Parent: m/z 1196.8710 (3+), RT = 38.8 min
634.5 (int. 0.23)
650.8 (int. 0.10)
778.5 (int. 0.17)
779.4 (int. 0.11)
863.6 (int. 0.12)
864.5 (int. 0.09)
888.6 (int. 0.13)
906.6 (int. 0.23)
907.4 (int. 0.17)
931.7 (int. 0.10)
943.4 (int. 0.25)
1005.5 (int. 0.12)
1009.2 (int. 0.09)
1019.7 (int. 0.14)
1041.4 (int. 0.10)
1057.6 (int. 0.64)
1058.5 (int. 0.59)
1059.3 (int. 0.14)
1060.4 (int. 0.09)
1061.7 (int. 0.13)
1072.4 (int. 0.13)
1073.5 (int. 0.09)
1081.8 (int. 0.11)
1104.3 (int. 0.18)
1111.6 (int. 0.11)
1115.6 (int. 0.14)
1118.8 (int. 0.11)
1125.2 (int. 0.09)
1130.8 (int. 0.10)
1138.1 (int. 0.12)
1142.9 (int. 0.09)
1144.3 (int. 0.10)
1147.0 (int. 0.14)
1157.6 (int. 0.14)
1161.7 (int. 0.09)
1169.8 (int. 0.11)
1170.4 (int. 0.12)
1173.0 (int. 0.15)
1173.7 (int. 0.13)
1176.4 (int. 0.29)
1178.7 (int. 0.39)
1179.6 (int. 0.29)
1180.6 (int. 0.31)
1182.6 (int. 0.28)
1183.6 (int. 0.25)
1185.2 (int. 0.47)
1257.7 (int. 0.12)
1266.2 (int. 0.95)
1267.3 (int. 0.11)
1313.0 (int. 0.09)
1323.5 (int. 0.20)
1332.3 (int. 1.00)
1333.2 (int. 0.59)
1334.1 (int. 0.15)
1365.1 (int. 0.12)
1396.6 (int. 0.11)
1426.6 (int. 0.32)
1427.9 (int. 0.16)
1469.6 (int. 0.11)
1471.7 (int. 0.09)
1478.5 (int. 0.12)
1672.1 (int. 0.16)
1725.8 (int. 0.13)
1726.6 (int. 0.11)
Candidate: YNEARPPNN[+0.9840]GQKC[+71.0371]TESPSDEDYIKQFQEAR via the M+2 peak [about even, 60%]; else YNEARPPN[+0.9840]NGQKC[+71.0371]TESPSDEDYIKQFQEAR via the M+2 peak [less likely, 10%]; else YN[+0.9840]EARPPNNGQKC[+71.0371]TESPSDEDYIKQFQEAR via the M+2 peak [less likely, 10%]; else YNEARPPNNGQ[+0.9840]KC[+71.0371]TESPSDEDYIKQFQEAR via the M+2 peak [less likely, 5%]
Organism: Mus musculus
Explained peaks for the first candidate: 634.5 -> b5, 778.5 -> y6, 779.4 -> y6 M+1, 863.6 -> y14(2+), 906.6 -> y7, 907.4 -> y15(2+), 931.7 -> b16(2+), 1019.7 -> y8, 1057.6 -> b9, 1104.3 -> y28(3+), 1173.0 -> y19(2+), 1182.6 -> y9, 1183.6 -> y9 M+1, 1323.5 -> y22(2+), 1332.3 -> b23-18(2+), 1426.6 -> y11, 1469.6 -> b25(2+), 1725.8 -> y14, 1726.6 -> y14 M+1

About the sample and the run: This sample is of Mus musculus origin. Purity check of recombinant His-tagged mouse ISM1 (isthmin 1) protein by LC-MS, counting spectra and unique peptides. A single run of the purified protein. Conditions of this sample: material: purified recombinant protein (ISM1-His); genotype: recombinant His-tagged Ism1; method: LC-MS, 6220 time-of-flight. Protease used: trypsin. Tandem mass spectra were obtained by CID. Fragment tolerance: 0.5 m/z.